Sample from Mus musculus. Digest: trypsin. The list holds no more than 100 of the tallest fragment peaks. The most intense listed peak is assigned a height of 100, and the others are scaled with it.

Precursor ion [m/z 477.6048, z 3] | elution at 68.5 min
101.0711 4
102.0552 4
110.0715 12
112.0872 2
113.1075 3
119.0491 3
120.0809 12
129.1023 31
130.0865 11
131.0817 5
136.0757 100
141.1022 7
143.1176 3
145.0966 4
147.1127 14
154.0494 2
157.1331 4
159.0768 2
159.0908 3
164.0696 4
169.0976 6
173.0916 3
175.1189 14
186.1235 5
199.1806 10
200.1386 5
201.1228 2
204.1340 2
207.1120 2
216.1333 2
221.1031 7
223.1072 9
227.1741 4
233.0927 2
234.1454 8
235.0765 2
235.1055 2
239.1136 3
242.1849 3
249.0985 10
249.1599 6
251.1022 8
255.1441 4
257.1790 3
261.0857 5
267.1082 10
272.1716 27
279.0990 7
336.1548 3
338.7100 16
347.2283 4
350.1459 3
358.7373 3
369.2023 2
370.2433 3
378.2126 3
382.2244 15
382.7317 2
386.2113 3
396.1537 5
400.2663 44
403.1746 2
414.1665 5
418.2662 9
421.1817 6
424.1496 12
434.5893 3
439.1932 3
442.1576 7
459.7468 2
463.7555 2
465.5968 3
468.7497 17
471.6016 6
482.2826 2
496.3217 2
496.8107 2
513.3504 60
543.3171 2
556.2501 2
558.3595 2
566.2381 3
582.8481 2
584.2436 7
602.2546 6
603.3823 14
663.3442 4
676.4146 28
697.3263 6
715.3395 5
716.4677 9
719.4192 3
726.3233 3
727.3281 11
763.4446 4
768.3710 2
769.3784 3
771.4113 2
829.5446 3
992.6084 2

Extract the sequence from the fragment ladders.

The precursor, m/z 477.6048 with charge state 3+, has neutral mass 1429.793 Da.

y fragments, read from the C-terminus, starting with one water and one proton (19.018):
y1 147.1127: +128.0949 = K
y2 234.1454: +87.0327 = S
y3 347.2283: +113.0829 = L/I
y4 418.2662: +71.0379 = A
y5 603.3823: +185.1161 = K(+57.02)
y6 716.4677: +113.0854 = L/I
y7 829.5446: +113.0769 = L/I
y8 992.6084: +163.0638 = Y
What is left from the last y ion to MH+: 438.19 = an unassigned stretch

Here is the b series, read from the N-terminus and starting from a proton (1.007):
b2 267.1082: +266.1009 = possibly E + H (order not shown)
b4 439.1932: +172.0850 = possibly A + T (order not shown)
b5 602.2546: +163.0614 = Y
b6 715.3395: +113.0849 = L/I

From these steps alone: {266.1009}{172.0850}YLLK(cam)ALSK. L is written for L/I.

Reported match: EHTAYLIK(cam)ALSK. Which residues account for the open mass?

266.1009 = EH (calculated 266.102)
172.0850 = TA (calculated 172.085)
Its calculated mass is 1429.793 Da, and the precursor gives 1429.793.

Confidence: high, 90%
Ion assignments: 147.1127 is y1, 234.1454 is y2, 347.2283 is y3, 418.2662 is y4, 603.3823 is y5, 716.4677 is y6, 358.7373 is y6^2, 829.5446 is y7, 992.6084 is y8, 496.8107 is y8^2, 582.8481 is y10^2, 434.5893 is y11^3, 267.1082 is b2, 439.1932 is b4, 602.2546 is b5, 715.3395 is b6, 129.1023 is y1-H2O, 130.0865 is y1-NH3, 216.1333 is y2-H2O, 201.1228 is y4-NH3^2, 249.0985 is b2-H2O, 350.1459 is b3-H2O, 421.1817 is b4-H2O, 584.2436 is b5-H2O, 697.3263 is b6-H2O, 102.0552 is a1, 239.1136 is a2, 471.6016 is precursor-H2O^3, 336.1548 is TAY internal, 370.2433 is IK(cam)A internal, 110.0715 is immonium H, 136.0757 is immonium Y